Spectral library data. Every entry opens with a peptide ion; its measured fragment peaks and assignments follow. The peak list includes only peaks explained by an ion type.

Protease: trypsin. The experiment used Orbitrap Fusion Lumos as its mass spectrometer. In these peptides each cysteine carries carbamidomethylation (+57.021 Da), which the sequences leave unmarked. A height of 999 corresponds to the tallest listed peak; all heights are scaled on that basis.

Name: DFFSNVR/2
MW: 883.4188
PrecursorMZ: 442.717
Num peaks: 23
120.081 441 imm. F
158.092 16 y1-NH3
175.119 105 y1
186.124 15 int NV-CO
202.082 33 int SN
214.119 12 int NV
235.107 996 a2
245.092 26 b2-H2O
257.160 41 y2-NH3
263.103 89 b2
274.187 31 y2
301.150 14 int SNV
331.139 16 int FSN-H2O
349.149 37 int FSN
371.202 37 y3-NH3
388.230 74 y3
448.217 16 int FSNV
457.254 13 y4-H2O
458.235 28 y4-NH3
475.262 553 y4
604.319 59 y5-H2O
605.306 57 y5-NH3
622.330 999 y5
Chance of being right: 99%

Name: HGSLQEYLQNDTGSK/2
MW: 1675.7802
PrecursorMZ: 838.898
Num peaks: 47
101.071 45 imm. Q
110.071 926 imm. H
129.102 178 y1-H2O
130.086 97 y1-NH3
136.076 80 imm. Y
147.112 200 y1
167.092 150 a2
195.087 999 b2
216.134 56 y2-H2O
234.144 206 y2
242.150 75 int LQ
258.107 56 int QE
264.109 131 b3-H2O
282.119 387 b3
291.165 339 y3
367.210 92 a4
374.203 42 y4-H2O
377.192 118 b4-H2O
392.213 664 y4
395.203 265 b4
421.170 42 int QEY
471.220 53 int LQND
489.229 40 y5-H2O
507.240 202 y5
523.261 297 b5
603.275 46 y6-H2O
604.255 90 y6-NH3
621.282 409 y6
624.304 79 a6
652.303 397 b6
731.327 64 y7-H2O
749.341 282 y7
787.373 128 a7
797.349 141 b7-H2O
815.366 392 b7
862.424 373 y8
928.450 370 b8
1025.490 339 y9
1056.507 190 b9
1137.509 70 y10-NH3
1154.527 275 y10
1265.563 72 y11-NH3
1282.578 112 y11
1285.582 153 b11
1482.691 96 y13
1539.734 163 y14
1676.782 921 precursor
Chance of being right: 99%

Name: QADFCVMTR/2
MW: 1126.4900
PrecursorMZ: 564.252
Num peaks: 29
101.070 80 a1
112.086 25 imm. R-NH3
120.081 611 imm. F
133.042 55 imm. C(cam)
172.108 166 a2
175.119 229 y1
182.092 180 b2-H2O
183.076 106 b2-NH3
200.103 76 b2
259.140 47 y2-NH3
276.166 179 y2
297.119 150 b3-H2O
298.100 108 b3-NH3
315.128 87 b3
333.656 58 y5++
390.182 76 y3-NH3
407.207 653 y3
423.132 40 int DFC
444.186 82 b4-H2O
445.168 100 b4-NH3
462.199 58 b4
506.275 558 y4
604.216 57 b5-H2O
605.203 39 b5-NH3
649.280 32 y5-NH3
666.305 999 y5
813.374 594 y6
928.400 888 y7
999.434 250 y8
Chance of being right: 99%

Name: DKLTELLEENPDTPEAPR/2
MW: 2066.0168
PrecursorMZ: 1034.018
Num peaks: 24
175.118 62 y1
215.140 46 int LT
226.118 131 b2-H2O
244.130 143 b2
272.172 122 y2
339.203 202 b3-H2O
343.209 220 y3
344.180 91 int LTE
357.212 194 b3
458.258 88 b4
569.298 339 y5
587.303 141 b5
670.350 999 y6
682.373 71 b6-H2O
700.386 132 b6
813.472 90 b7
882.432 559 y8
996.471 394 y9
1125.512 348 y10
1254.560 638 y11
1367.640 411 y12
1480.724 242 y13
1609.768 90 y14
1710.816 106 y15
Chance of being right: 99%

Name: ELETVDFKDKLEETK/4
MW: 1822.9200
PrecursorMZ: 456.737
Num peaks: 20
102.055 298 a1
120.081 488 imm. F
129.102 969 y1-H2O
130.086 281 y1-NH3
147.112 443 y1
215.139 285 a2
225.124 141 b2-H2O
230.150 90 y2-H2O
248.160 352 y2
371.228 95 int KLE
488.238 94 y4-H2O
495.775 149 y8++
506.242 212 y4
619.324 187 y5
862.450 316 y7
990.542 104 y8
1137.612 780 y9
1234.622 146 y10-H2O
1252.638 999 y10
1351.710 287 y11
Chance of being right: 99%

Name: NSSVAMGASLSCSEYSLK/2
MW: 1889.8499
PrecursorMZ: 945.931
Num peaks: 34
129.102 78 y1-H2O
130.086 61 y1-NH3
147.112 129 y1
159.113 75 int SV-CO
174.087 159 a2
184.072 80 b2-H2O
185.055 79 b2-NH3
187.107 102 int SV
202.082 818 b2
240.134 69 int SVA-H2O
248.069 78 int SC
258.144 136 int SVA
260.108 108 int AMG
260.196 89 y2
271.104 999 b3-H2O
289.114 214 b3
345.177 94 int SSVA
347.228 281 y3
370.172 586 b4-H2O
388.183 136 b4
464.143 72 int SCSE
510.292 419 y4
590.264 71 b6
639.334 184 y5
726.367 274 y6
886.396 300 y7
973.425 672 y8
1086.507 218 y9
1155.523 71 y10-H2O
1173.542 530 y10
1244.589 114 y11
1301.599 896 y12
1432.649 191 y13
1503.679 397 y14
Chance of being right: 99%